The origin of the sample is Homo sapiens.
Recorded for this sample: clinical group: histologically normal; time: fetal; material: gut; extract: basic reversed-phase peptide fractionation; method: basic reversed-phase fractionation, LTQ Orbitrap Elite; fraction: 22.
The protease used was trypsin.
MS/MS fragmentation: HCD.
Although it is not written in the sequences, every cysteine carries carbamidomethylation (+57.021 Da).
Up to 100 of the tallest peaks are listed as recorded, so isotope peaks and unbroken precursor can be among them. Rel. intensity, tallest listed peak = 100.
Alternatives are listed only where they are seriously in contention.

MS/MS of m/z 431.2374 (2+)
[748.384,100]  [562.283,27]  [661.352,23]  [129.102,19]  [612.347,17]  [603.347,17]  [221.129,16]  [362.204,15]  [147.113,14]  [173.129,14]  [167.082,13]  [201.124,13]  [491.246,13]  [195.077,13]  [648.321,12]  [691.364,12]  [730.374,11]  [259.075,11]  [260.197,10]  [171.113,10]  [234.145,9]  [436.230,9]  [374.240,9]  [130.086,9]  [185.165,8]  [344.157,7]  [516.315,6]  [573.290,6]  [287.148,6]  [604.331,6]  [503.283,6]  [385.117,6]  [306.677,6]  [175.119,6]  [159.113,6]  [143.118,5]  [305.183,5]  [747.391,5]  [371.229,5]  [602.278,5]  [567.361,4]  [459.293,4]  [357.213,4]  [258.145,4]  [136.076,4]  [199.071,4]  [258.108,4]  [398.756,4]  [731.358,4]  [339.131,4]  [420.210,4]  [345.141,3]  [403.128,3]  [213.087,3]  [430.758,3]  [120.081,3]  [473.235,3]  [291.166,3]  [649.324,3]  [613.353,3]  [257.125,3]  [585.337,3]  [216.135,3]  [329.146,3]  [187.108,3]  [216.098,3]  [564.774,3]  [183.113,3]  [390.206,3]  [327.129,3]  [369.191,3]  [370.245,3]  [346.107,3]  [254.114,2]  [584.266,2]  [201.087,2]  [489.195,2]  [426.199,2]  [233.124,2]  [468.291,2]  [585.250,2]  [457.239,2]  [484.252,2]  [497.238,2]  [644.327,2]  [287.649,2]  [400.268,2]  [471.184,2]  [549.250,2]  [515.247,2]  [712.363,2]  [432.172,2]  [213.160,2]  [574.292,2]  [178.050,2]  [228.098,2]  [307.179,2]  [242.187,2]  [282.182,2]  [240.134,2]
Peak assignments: 129.10 y1-H2O, 130.09 y1-NH3, 143.12 int(VA-CO), 147.11 y1, 159.11 int(SV-CO), 171.11 int(VA), 173.13 a2, 183.11 b2-H2O, 187.11 int(SV), 201.09 int(AQ(deam)), 201.12 b2, 216.10 int(GAS), 216.14 y2-H2O, 234.15 y2, 240.13 int(SVA-H2O), 258.11 int(AQ(deam)G), 258.15 int(SVA), 282.18 b3-H2O, 305.18 y3, 329.15 int(AQ(deam)GA), 345.14 int(Q(deam)GAS), 362.20 y4, 371.23 b4, 473.24 y5-H2O, 491.25 y5, 562.28 y6, 644.33 y7-NH3, 661.35 y7, 730.37 y8-H2O, 731.36 y8-NH3, 748.38 y8
Interpretation: ISVAQ(deam)GASK (99%)
Calculated monoisotopic mass: 860.4603 Da | Precursor error: -0.1 ppm | Cleavages seen: 8 of 8 | Taxon: Homo sapiens | Order not fixed by the main ion series: none